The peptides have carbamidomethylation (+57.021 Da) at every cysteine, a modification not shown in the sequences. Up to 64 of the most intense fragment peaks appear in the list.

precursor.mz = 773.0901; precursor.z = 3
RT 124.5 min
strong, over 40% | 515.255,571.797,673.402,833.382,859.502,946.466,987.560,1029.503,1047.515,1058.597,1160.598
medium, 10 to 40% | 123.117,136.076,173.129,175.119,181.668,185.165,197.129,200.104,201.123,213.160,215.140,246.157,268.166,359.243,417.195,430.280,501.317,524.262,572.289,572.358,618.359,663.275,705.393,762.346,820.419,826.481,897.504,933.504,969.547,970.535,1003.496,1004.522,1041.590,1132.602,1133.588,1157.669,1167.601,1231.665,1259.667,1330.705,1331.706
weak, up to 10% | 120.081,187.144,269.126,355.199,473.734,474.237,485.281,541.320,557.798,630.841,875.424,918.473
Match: RDFEDVALTLVAQSVTAAALAR
ID confidence: almost certain, 99%
Chemical formula: C101H169N29O33; Matched intensity: 82%; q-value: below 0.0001; Protein match: L-aspartate oxidase (nadB, P9WJJ9); Location: 463-484; Protein's organism: Mycobacterium tuberculosis; Residues whose order the peaks leave open: R1-D5, S14-V15
Peak assignments:
120.08: imm(F)
173.13: int VT-CO
175.12: y1
185.17: int LV-CO
187.14: int LT-CO
197.13: int LT-H2O
200.10: int AQ
201.12: int VT
213.16: int LV
215.14: int LT
246.16: y2
359.24: y3
417.20: b7(2+)
430.28: y4
473.73: b8(2+)
474.24: b8(2+) M+1
485.28: y10-H2O(2+)
501.32: y5
515.26: b9-H2O(2+)
524.26: b9(2+)
571.80: b10-H2O(2+)
572.29: b10-NH3(2+)
572.36: y6
663.28: b5
673.40: y7
762.35: b6
833.38: b7
859.50: y9
918.47: a8
946.47: b8
969.55: y10-H2O
970.54: y10-NH3
987.56: y10
1029.50: b9-H2O
1047.52: b9
1058.60: y11
1132.60: a10
1157.67: y12
1160.60: b10
1231.67: a11
1259.67: b11
1330.71: b12
1331.71: b12 M+1

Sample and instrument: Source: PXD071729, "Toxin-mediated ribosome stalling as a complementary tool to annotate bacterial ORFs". The biological source of the sample is Mycobacterium tuberculosis H37Rv. The digesting enzyme was trypsin. The mass spectrometer was Orbitrap Eclipse.